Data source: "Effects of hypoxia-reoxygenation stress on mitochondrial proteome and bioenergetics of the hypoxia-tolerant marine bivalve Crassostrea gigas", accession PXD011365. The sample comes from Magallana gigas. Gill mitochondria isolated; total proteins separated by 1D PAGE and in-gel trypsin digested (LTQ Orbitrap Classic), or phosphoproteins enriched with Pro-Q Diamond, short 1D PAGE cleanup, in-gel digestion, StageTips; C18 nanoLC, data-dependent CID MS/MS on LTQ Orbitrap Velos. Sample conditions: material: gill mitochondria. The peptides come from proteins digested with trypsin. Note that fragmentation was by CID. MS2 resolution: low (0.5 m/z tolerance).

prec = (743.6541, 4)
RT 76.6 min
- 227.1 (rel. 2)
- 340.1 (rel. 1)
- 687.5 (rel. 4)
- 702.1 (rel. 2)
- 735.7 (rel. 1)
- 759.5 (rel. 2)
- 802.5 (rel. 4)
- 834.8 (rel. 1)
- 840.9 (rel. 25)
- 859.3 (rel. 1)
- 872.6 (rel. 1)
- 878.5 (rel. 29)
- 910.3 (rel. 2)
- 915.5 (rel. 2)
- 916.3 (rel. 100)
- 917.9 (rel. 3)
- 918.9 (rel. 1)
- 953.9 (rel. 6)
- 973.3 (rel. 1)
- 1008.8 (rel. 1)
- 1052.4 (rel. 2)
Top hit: ILLLDEATSALDTESEKIVQEALDKAR, 0.99
Molecular formula: C128H219N33O47; Monoisotopic mass: 2970.5761 Da; Error: +3.8 ppm; Share of listed intensity explained: 85%; Bonds covered: 5 of 26; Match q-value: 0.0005; Neutral mass: 2970.587 Da; Residues the ladder does not order: D5-L11, D12-Q20, E21-R27
Annotated peaks:
- 227.1 (rel. 2) none
- 340.1 (rel. 1) none
- 687.5 (rel. 4) none
- 702.1 (rel. 2) none
- 735.7 (rel. 1) none
- 759.5 (rel. 2) none
- 802.5 (rel. 4) y7
- 834.8 (rel. 1) none
- 840.9 (rel. 25) y23+++
- 859.3 (rel. 1) none
- 872.6 (rel. 1) none
- 878.5 (rel. 29) y24+++
- 910.3 (rel. 2) none
- 915.5 (rel. 2) none
- 916.3 (rel. 100) y16++
- 917.9 (rel. 3) none
- 918.9 (rel. 1) none
- 953.9 (rel. 6) y26+++
- 973.3 (rel. 1) none
- 1008.8 (rel. 1) none
- 1052.4 (rel. 2) none